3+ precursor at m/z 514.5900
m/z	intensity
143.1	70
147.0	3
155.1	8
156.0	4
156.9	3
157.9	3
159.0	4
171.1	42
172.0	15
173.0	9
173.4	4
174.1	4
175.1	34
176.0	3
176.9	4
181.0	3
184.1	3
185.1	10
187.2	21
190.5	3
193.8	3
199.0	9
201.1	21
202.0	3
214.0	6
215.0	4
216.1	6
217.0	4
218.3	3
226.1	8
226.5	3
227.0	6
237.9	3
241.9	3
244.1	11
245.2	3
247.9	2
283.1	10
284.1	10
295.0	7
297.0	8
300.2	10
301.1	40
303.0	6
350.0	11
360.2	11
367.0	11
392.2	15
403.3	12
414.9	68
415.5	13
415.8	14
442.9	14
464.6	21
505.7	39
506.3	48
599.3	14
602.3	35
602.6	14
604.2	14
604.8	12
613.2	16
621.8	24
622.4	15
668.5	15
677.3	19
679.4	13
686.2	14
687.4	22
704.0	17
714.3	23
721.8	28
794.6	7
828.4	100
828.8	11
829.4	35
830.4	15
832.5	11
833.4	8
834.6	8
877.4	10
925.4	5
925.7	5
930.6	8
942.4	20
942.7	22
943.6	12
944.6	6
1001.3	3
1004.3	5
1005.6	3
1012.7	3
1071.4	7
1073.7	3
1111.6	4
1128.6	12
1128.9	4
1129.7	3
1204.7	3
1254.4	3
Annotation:
y1 +R	175.1
y2 +K[+57.0215]	360.2
y4 +EL	602.3
y6 +PE	828.4
y6++	414.9
y7 +N	942.4
y8 +E	1071.4
y9 +G	1128.6
y10++ +N	621.8
y11++ +E	686.2
y12++ +A	721.8
b2 +VA	171.1
b3 +E	300.2
b6++ +NGE	301.1
b7 +N	714.3
a2	143.1
Suggested sequence: VAENGENPEELK[+57.0215]R [toss-up, 45%]; alternatively VAENGENPEE[+57.0215]LKR [long shot, 25%]
Too few site-determining ions to place the modification firmly.

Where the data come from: Organism(s): Arabidopsis thaliana. Experimental condition: material: seedlings (2-week-old); extract: anti-GFP immunoprecipitate. The digest was prepared with trypsin. Acquisition was done on Orbitrap Fusion. Fragment masses are of low resolution, good to about 0.5 m/z.